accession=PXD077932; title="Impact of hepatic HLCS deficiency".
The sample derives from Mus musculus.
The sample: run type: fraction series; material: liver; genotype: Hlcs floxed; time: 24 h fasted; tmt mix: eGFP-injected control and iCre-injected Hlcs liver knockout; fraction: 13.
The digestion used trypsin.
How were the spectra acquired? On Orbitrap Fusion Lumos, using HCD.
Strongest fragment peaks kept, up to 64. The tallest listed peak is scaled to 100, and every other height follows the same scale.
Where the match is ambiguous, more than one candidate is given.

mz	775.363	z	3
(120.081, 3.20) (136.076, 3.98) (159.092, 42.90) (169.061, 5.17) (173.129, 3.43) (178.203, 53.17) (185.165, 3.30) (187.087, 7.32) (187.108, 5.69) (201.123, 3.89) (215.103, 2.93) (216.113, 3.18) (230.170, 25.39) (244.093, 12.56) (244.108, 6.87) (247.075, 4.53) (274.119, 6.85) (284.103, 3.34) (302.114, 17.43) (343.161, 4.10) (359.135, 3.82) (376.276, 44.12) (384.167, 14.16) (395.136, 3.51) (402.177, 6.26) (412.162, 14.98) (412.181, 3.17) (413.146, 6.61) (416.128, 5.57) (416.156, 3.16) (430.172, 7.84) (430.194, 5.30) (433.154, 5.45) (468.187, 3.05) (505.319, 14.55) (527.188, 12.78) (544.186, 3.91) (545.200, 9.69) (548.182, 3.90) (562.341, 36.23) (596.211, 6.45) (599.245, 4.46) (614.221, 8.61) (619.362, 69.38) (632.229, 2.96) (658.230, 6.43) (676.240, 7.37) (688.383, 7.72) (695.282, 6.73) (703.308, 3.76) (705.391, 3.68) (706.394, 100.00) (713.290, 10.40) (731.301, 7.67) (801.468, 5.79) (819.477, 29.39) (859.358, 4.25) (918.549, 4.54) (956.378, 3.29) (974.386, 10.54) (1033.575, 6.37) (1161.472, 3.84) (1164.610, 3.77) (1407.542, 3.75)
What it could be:
- EGGWDSVQDWMDVLSGGEK(tmt) (0.99)
PTMs: a TMT 6/10/11-plex tag on K19 | Formula: C98[13C]4H151N24[15N]O35S | Calculated monoisotopic mass: 2323.0630 Da | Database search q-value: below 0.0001 | Organism: Mus musculus | Order taken from the database: E1-G3
Fragment matches: 706.394 y5; 619.362 y4; 376.276 y1; 159.092 imm W; 562.341 y3; 819.477 y6; 230.170 cleaved tag; 302.114 internal-WD; 412.162 b4-H2O; 505.319 y2; 527.188 b5-H2O; 244.093 b3; 974.386 b9; 713.290 b7-H2O; 545.200 b5; 614.221 b6-H2O; 430.172 b4; 688.383 y5-H2O; 731.301 b7; 244.108 internal-GW; 274.119 internal-WD-CO; 1033.575 y8; 402.177 a4; 801.468 y6-H2O; 187.108 internal-SV; 433.154 internal-DWM; 430.194 internal-DSVQ; 169.061 b2-H2O; 918.549 y7; 247.075 internal-MD; 859.358 b8; 343.161 internal-VQD; 548.182 internal-DWMD; 201.123 internal-LS; 359.135 internal-GWD; 1164.610 y9; 703.308 a7; 173.129 internal-LS-CO; 956.378 b9-H2O; 216.113 internal-GW-CO; 416.156 internal-GGWD; 632.229 b6; 215.103 internal-DV